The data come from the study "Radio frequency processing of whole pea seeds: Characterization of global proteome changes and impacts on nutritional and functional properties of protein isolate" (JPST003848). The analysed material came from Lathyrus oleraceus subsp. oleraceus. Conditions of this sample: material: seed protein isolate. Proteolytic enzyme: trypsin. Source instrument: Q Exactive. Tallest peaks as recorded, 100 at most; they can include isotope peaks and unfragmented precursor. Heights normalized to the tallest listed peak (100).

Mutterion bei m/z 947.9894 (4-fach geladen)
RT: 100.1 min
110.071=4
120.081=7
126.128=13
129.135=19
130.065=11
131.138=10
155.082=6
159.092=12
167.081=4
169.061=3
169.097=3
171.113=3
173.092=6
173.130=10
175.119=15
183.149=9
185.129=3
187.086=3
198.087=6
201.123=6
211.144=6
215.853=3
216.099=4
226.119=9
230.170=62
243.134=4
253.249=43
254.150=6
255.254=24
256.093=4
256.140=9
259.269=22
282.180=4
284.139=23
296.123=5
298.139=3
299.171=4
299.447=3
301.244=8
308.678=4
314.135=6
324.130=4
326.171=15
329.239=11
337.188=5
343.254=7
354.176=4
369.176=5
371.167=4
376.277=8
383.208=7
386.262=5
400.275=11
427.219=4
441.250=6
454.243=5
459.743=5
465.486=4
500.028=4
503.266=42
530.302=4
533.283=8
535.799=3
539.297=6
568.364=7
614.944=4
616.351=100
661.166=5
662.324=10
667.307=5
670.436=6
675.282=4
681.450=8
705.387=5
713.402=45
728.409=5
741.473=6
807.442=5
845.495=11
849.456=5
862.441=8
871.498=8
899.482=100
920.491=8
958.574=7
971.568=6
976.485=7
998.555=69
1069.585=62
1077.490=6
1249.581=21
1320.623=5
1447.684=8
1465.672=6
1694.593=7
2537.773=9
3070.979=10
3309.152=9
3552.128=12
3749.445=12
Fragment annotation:
y1 +R: 175.119
y4 +TAW: 533.283
y5 +E: 662.324
y7 +SL: 862.441
y8 +N: 976.485
y11 +GSE: 1249.581
y12 +A: 1320.623
b3 +[TMT6plex]-ASD: 503.266
b4 +I: 616.351
b5 +P: 713.402
b6 +W: 899.482
b7 +V: 998.555
b8 +A: 1069.585
internal-AT-H2O: 155.082
internal-VA: 171.113
internal-AT: 173.092
internal-SI-CO: 173.130
internal-IP-CO: 183.149
internal-AL: 185.129
internal-QS-H2O: 198.087
internal-SI: 201.123
internal-IP: 211.144
internal-QS: 216.099
internal-LE: 243.134
internal-PW: 284.139
internal-IGQ: 299.171
internal-DIP: 326.171
internal-PWV: 383.208
internal-PWVA: 454.243
imm W: 159.092
cleaved tag: 230.170
tag reporter: 126.128
tag reporter: 129.135
tag reporter: 131.138
Candidates:
- [TMT6plex]-ASDIPWVALIGQSVSIATAQSGSAGSENSLETAWR	fairly high
PTMs: a TMT 6/10/11-plex tag on the N-terminus
Chemical formula: C162[13C]4H263N44[15N]O56
Monoisotopic mass: 3787.9220 Da
Matched intensity: 61%
Backbone bonds with an ion: 13 of 34
Protein: dynamin GTPase (KIW84_076234, A0A9D4ZZ61)
Order not shown by the fragments: A1-D3, L9-S23, G25-E27, S29-L30, T32-W34